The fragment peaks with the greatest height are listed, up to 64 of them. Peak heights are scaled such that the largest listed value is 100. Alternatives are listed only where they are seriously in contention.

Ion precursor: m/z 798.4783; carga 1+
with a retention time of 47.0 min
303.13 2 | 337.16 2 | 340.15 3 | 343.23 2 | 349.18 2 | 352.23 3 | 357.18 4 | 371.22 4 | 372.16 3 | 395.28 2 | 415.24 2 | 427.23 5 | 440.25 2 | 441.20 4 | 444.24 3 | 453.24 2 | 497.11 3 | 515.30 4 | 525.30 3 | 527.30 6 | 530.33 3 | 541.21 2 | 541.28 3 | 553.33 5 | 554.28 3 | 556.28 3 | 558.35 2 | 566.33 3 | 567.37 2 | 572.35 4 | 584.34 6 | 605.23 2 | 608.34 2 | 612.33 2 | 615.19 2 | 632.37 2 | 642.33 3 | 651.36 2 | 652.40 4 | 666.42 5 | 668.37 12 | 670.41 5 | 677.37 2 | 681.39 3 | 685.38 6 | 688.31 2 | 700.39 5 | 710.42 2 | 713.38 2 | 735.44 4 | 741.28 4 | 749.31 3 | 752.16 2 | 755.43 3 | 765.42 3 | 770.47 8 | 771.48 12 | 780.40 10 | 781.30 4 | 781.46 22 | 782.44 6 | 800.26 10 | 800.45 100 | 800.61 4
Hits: {"LLGSGPGVV": "90%"}
Mods: none
Chemical formula: C36H63N9O11
Explained intensity: 12%
Bonds covered: 4 of 8
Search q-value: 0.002
Precursor neutral mass: 797.471 Da
Residues whose order the peaks leave open: L2-S4, G5-P6, G7-V8
Fragment ions: [(343.23, "a(4)"), (371.22, "b(4)"), (525.30, "b(6)"), (554.28, "y(7)-H2O"), (681.39, "b(8)"), (685.38, "y(8)"), (781.46, "precursor-NH3")]

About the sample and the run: Organism: Homo sapiens. Islets lysed by bead beating in IGEPAL buffer; HLA-I complexes immunoprecipitated with W6/32 beads, peptides acid-eluted, 5 kDa filtered, C18 cleaned; nanoElute Aurora C18 60 min gradient on timsTOF SCP, DDA-PASEF. Sample conditions: material: pancreatic islets; clinical group: non-diabetic donor; treatment: none (untreated); extract: HLA class I-bound peptides (W6/32 immunoprecipitation). The experiment did not involve protease digestion of the sample. Data acquired on timsTOF SCP.